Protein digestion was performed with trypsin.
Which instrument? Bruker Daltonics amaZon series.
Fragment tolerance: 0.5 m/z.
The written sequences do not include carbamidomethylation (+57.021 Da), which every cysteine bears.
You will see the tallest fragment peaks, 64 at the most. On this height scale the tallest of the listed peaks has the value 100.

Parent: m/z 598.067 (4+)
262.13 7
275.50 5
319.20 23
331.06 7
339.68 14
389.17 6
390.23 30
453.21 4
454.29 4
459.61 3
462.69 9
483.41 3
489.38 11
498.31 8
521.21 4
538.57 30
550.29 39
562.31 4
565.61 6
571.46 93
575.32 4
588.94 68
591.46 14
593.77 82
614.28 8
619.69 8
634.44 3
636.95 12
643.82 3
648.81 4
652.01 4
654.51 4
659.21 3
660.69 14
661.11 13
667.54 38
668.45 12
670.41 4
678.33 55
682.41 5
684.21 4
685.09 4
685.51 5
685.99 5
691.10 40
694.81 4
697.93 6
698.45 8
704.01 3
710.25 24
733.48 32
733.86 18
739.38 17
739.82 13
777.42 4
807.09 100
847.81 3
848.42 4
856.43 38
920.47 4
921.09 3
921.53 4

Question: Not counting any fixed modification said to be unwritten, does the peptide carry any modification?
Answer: The answer is no.

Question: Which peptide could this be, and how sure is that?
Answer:
* IVRPSDDKAPESVAFVQCAGSR: 0.99

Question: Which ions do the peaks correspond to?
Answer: y2 at 262.13, y3 at 319.20, y6 2+ at 339.68, y7 2+ at 389.17, y4 at 390.23, y8 2+ at 462.69, b14 3+ or y9-H2O 2+ at 489.38, y9 2+ at 498.31, b15 3+ at 538.57, y5 at 550.29, b16 3+ at 571.46, y11 2+ at 591.46, prec-H2O 4+ at 593.77, b17 3+ at 614.28, b18 3+ at 667.54, y6 at 678.33, b19 3+ at 691.10, b13 2+ at 697.93, b20 3+ at 710.25, b14 2+ at 733.48, y14 2+ at 739.82, y7 at 777.42, b15 2+ at 807.09, b16 2+ at 856.43, b17 2+ at 920.47

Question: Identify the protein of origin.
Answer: Heterodisulfide reductase subunit A (DSCO28_47920, A0A5K7ZVP1, Desulfosarcina ovata), residues 237 to 258.

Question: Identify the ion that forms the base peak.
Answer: m/z 807.09 is b15 2+: the first 15 residues (IVRPSDDKAPESVAF), charge 2+.